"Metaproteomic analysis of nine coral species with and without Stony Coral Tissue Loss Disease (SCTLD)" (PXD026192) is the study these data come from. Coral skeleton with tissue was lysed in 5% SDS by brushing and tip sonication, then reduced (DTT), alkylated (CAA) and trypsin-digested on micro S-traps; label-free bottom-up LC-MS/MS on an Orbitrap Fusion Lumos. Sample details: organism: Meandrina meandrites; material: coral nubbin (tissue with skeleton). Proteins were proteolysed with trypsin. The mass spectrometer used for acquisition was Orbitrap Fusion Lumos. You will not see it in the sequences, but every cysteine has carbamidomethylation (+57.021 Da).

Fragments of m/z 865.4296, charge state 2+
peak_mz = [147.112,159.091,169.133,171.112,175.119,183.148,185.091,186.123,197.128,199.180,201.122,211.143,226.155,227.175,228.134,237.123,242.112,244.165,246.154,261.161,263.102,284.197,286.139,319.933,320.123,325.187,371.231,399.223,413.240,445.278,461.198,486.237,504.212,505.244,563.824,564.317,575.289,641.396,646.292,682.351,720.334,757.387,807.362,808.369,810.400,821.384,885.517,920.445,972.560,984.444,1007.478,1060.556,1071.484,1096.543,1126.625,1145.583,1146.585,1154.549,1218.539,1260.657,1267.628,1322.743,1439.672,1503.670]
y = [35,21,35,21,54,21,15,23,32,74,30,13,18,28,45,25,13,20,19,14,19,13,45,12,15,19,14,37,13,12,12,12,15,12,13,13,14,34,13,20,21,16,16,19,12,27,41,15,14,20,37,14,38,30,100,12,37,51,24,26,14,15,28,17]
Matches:
1. IIGDIFSYTSQNM[+15.9949]PK (99%)
Modifications: oxidation on M13 | Calculated monoisotopic mass: 1728.8393 Da | Precursor mass error: +3.1 ppm | Explained intensity: 39% | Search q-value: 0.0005 | Neutral mass: 1728.845 Da
Explained peaks: 147.112 [y1+] | 199.180 [a2+] | 226.155 [y2-H2O+] | 227.175 [b2+] | 244.165 [y2+] | 284.197 [b3+] | 286.139 [int. IGD] | 371.231 [a4+] | 399.223 [b4+] | 505.244 [y4+] | 720.334 [y6+] | 757.387 [y7-CH4SO+] | 821.384 [y7+] | 920.445 [y8-CH4SO+] | 984.444 [y8+] | 1007.478 [y9-CH4SO+] | 1071.484 [y9+] | 1154.549 [y10-CH4SO+] | 1218.539 [y10+] | 1267.628 [y11-CH4SO+] | 1439.672 [y13-CH4SO+] | 1503.670 [y13+]